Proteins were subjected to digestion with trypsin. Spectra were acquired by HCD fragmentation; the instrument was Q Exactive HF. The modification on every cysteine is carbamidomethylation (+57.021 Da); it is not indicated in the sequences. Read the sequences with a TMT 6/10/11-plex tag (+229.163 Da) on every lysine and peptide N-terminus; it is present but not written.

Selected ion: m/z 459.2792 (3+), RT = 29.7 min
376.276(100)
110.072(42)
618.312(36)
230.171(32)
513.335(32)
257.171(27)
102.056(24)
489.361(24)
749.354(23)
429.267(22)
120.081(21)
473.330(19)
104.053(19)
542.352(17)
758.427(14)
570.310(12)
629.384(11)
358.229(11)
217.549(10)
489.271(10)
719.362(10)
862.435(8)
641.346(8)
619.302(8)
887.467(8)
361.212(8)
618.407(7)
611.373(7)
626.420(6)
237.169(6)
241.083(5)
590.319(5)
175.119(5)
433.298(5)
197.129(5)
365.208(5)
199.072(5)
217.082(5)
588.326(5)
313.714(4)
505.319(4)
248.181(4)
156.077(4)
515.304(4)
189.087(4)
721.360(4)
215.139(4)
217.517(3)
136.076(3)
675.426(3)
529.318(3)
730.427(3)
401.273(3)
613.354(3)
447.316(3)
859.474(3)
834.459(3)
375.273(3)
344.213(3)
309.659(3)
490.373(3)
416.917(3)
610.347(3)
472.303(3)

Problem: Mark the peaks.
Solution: y1 +K (376.276), y2 +I (489.361), y3 +E (618.407), b1 +Q (358.229), b2 +A (429.267), b3 +L (542.352), b4 +S (629.384), b5 +E (758.427), b6 +E (887.467), y4-NH3 (730.427), b4-H2O (611.373), a2 (401.273), a6 (859.474), Imm-E (102.056), tag ion (230.171)

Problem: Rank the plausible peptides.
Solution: {"QALSEEIK": 0.99}

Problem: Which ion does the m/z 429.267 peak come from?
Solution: The identity of the m/z 429.267 peak is b2: the first 2 residues (QA), charge 1+.